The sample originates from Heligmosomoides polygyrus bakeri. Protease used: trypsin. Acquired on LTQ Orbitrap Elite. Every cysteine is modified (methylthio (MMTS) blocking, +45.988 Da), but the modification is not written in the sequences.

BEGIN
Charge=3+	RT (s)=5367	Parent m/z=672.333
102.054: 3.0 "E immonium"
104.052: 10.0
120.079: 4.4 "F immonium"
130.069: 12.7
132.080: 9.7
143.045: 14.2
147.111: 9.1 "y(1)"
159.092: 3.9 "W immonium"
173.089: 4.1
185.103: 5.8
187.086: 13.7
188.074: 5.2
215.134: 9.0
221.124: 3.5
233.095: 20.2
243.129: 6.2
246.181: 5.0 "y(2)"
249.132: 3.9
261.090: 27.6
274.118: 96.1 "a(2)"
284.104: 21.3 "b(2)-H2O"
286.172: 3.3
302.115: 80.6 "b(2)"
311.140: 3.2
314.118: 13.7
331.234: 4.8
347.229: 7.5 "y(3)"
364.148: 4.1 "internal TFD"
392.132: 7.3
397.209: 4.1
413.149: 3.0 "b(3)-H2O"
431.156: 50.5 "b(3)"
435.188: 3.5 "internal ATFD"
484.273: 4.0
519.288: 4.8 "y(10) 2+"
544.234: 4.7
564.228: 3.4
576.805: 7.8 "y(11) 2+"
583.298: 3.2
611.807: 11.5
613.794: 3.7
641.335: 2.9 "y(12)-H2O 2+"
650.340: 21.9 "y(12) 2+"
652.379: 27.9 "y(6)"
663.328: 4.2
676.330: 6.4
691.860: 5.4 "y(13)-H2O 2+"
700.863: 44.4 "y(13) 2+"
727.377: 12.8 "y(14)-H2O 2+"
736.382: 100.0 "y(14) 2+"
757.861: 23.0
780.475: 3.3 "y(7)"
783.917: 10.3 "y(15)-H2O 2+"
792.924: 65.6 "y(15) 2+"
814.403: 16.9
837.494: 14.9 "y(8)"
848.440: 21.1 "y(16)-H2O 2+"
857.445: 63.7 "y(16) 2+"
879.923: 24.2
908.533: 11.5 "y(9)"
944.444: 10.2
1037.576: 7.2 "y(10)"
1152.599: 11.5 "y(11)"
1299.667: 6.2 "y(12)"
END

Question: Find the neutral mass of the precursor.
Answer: Taking the proton mass 1.00728 off the m/z and then multiplying by 3 gives 2013.977 Da.

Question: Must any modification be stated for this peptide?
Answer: The answer is no.

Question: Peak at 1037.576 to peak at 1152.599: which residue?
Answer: Delta = 115.023; match: aspartate (D) (residue mass 115.027).

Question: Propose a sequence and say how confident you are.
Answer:
* DWEIATFDEAGKPAHTVK (0.99)

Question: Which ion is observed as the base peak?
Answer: For m/z 736.382, the assignment is y(14) 2+: the last 14 residues (ATFDEAGKPAHTVK), charge 2+.